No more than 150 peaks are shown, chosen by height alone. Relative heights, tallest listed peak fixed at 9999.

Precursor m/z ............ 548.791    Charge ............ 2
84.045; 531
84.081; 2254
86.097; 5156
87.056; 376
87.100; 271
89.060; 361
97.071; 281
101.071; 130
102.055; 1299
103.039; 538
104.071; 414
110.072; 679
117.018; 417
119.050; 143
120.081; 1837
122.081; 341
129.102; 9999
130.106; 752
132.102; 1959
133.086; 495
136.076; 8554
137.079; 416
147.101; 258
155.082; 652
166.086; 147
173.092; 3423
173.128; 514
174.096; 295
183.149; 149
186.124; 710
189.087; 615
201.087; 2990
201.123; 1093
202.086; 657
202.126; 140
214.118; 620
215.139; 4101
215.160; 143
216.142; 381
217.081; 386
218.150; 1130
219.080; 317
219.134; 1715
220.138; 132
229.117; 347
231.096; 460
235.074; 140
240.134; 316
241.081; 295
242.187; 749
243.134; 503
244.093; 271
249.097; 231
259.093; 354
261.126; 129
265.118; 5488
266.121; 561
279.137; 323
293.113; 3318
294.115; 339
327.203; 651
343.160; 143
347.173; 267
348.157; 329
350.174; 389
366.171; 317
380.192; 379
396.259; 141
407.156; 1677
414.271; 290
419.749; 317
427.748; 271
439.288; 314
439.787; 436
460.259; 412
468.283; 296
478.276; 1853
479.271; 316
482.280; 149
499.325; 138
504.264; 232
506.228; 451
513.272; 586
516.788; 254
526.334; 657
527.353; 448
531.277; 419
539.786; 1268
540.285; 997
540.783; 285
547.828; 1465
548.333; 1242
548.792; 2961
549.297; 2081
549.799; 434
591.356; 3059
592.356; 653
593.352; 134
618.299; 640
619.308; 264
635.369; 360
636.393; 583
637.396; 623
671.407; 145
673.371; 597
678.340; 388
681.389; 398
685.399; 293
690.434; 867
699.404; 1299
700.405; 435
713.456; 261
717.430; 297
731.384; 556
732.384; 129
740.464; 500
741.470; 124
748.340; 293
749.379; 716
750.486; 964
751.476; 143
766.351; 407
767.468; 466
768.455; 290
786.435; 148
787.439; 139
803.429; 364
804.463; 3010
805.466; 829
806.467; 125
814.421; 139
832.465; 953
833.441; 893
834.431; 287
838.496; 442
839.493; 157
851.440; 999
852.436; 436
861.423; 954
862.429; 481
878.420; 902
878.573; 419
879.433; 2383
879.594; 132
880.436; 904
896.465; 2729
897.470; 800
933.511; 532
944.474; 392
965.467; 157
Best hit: YENVIKAM(ox)L (99%)
Modifications: oxidation on M8
Chemical formula: C49H81N11O15S
Species: Homo sapiens
Residues the ladder does not order: none
Peak assignments: 136.076 -> imm Y, 265.118 -> a2, 86.097 -> imm L/I, 215.139 -> y2-CH4SO, 293.113 -> b2, 591.356 -> y5, 804.463 -> y7, 548.792 -> precursor^2, 84.081 -> imm K-NH3, 549.297 -> precursor^2 13C, 132.102 -> y1, 478.276 -> y4, 407.156 -> b3, 102.055 -> imm E, 539.786 -> precursor-H2O^2, 540.285 -> precursor-H2O^2 13C, 805.466 -> y7 13C, 592.356 -> y5 13C, 327.203 -> internal NVI, 266.121 -> a2 13C, 933.511 -> y8, 84.045 -> imm E-H2O, 740.464 -> y7-CH4SO, 506.228 -> b4, 527.353 -> y5-CH4SO, 549.799 -> precursor^2 13C2, 137.079 -> imm Y 13C, 460.259 -> y4-H2O, 350.174 -> y3, 216.142 -> y2-CH4SO 13C, 87.056 -> imm N, 294.115 -> b2 13C, 279.137 -> y2, 414.271 -> y4-CH4SO, 540.783 -> precursor-H2O^2 13C2, 87.100 -> imm L/I 13C, 347.173 -> internal KAM(ox), 516.788 -> precursor-CH4SO^2, 965.467 -> b8, 343.160 -> internal ENV, 261.126 -> y2-H2O, 806.467 -> y7 13C2, 741.470 -> y7-CH4SO 13C

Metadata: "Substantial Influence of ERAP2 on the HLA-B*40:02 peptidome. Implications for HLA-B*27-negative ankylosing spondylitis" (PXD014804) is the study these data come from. The origin of the sample is Homo sapiens. Recorded for this sample: strain: HMy2.C1R transfected with HLA-B*40:02; material: B lymphoblastoid cells; extract: HLA class I-bound peptides (W6/32 immunoaffinity, acid elution). Protease treatment was omitted before the peptides were measured. Setup: Q Exactive, HCD.